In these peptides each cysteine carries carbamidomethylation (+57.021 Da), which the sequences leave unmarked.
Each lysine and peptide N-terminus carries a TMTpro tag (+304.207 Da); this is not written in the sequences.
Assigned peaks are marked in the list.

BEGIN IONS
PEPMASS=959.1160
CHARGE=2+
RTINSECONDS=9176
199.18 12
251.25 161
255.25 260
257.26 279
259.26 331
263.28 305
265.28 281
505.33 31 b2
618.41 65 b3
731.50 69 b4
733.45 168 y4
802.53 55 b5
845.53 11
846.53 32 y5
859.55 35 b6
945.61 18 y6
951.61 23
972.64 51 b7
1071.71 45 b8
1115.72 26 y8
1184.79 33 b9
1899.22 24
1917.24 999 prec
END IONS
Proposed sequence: SIIIAGIVLPNAK, very strong
Calculated mass: 1916.2320 Da | Precursor mass error: -7.6 ppm | Matched intensity: 49% | Observed mass: 1916.217 Da | Residues the ladder does not order: S1-I2, P10-K13

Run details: Sample origin: Cricetulus griseus. Conditions of this sample: run type: fraction series; strain: CHO-K1 GS; material: cells; extract: tryptic peptides, high pH reversed-phase fraction; fraction: fraction 4. Proteins were cut into peptides with trypsin. MS/MS acquired on timsTOF Pro.